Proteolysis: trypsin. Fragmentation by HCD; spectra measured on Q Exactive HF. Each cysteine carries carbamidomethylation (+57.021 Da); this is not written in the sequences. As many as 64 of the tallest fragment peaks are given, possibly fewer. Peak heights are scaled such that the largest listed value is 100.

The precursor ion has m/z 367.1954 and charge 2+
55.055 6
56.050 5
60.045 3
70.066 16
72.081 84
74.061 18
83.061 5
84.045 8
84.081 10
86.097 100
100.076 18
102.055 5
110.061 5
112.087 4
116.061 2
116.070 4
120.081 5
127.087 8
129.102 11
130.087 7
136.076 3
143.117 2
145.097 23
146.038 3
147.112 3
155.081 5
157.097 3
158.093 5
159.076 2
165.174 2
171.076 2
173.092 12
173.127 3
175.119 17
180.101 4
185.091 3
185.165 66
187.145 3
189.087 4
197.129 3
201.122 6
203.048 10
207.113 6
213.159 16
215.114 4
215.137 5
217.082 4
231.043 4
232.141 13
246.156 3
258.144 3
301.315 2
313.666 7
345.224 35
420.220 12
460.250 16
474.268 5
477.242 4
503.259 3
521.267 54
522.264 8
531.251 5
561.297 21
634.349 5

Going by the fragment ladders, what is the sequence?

The precursor appears at m/z 367.1954 with charge 2+; its neutral mass is 732.376 Da.

For the y series, read from the C-terminus and start from water plus a proton (19.018):
y1 175.119: +156.101 = R
y2 232.141: +57.022 = G
y3 345.224: +113.083 = L/I
y4 460.250: +115.026 = D
y5 561.297: +101.047 = T
From the last y ion up to MH+: 172.09 = tentatively A + T, order unknown

That gives [gap 172.09]TDLGR; these steps do not settle the rest. L is written for L/I.

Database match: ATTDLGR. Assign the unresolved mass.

- AT: calculated 172.085, observed 172.09
Whole peptide: calculated 732.377 Da, measured 732.376.

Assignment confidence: 0.98
Explained peaks:
86.097	imm(L/I)
345.224	y3+
145.097	a2+
561.297	y5+
74.061	imm(T)
175.119	y1+
460.250	y4+
232.141	y2+
173.092	b2+
155.081	b2-H2O+
158.093	y1-NH3+
112.087	imm(R-NH3)
215.114	y2-NH3+